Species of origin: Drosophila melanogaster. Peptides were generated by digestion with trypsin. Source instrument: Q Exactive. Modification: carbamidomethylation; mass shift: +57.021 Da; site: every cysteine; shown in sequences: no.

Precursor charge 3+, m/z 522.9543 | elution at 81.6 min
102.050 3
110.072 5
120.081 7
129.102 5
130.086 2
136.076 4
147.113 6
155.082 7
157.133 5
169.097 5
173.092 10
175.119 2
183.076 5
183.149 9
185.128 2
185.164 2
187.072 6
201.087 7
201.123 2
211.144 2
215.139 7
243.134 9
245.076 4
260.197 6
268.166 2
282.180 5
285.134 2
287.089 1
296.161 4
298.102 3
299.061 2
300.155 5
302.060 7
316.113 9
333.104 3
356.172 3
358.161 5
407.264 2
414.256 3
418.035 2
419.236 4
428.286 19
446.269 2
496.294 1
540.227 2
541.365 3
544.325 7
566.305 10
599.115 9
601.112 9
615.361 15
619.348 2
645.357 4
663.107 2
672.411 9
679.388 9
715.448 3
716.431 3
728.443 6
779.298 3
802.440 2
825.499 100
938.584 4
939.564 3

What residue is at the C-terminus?
Lysine, symbol K.

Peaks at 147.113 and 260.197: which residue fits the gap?
Subtraction gives 113.084, which matches the residue mass of leucine or isoleucine (L/I) (113.084).

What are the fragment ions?
110.07 H immonium; 120.08 F immonium; 129.10 y1-H2O; 130.09 y1-NH3; 147.11 y1; 157.13 AL-CO internal; 173.09 a2; 183.08 b2-H2O; 183.15 LP-CO internal; 185.13 AL internal; 187.07 DA internal; 201.09 b2; 211.14 LP internal; 215.14 LE-CO internal; 243.13 LE internal; 245.08 ED internal; 260.20 y2; 282.18 ALP internal; 285.13 HF internal; 296.16 b3-H2O; 298.10 EDA-H2O internal; 300.16 DAL internal; 316.11 EDA internal; 356.17 AHF internal; 358.16 LED internal; 407.26 y3; 540.23 b5-H2O; 544.33 y4; 566.31 PIAHF internal; 615.36 y5; 679.39 PIAHFL internal; 728.44 y6; 825.50 y7; 938.58 y8

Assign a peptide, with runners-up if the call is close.
EALEDALPIAHFLK [0.99]